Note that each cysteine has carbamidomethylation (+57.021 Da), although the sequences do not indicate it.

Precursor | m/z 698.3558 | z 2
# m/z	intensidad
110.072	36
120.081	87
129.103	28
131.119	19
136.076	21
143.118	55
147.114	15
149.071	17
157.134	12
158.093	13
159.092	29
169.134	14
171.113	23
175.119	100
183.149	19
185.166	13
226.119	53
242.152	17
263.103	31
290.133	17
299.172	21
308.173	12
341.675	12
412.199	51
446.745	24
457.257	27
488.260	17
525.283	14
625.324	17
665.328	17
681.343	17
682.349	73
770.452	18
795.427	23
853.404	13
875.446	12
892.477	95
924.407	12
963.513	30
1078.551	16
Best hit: GIFDAPIGHQANR (confidence 90%)
Modifications: none
Molecular formula: C61H94N20O18
Calculated monoisotopic mass: 1394.7055 Da
Error: -6.0 ppm
Backbone bonds with an ion: 9 of 12
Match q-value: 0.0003
Protein's organism: Neurospora crassa
Neutral mass: 1394.697 Da
Fragment ions: 175.12 (y1) | 892.48 (y8) | 120.08 (imm. F) | 682.35 (y6) | 143.12 (a2) | 110.07 (imm. H) | 263.10 (FD internal) | 963.51 (y9) | 446.75 (y8++) | 795.43 (y7) | 171.11 (b2) | 665.33 (y6-NH3) | 488.26 (y4) | 625.32 (y5) | 1078.55 (y10) | 158.09 (y1-NH3) | 341.68 (y6++) | 308.17 (IGH internal) | 875.45 (y8-NH3)

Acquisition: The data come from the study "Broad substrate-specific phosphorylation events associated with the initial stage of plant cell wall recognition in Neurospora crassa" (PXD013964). Origin (species): Neurospora crassa. Sample conditions: strain: FGSC 2489; genotype: wild type; medium: Vogel's salts, pre-grown on 2% sucrose; treatment: cellobiose; dose: 0.5%; time: 2 minute. Proteins were subjected to digestion with trypsin. The peptides were measured on Q Exactive.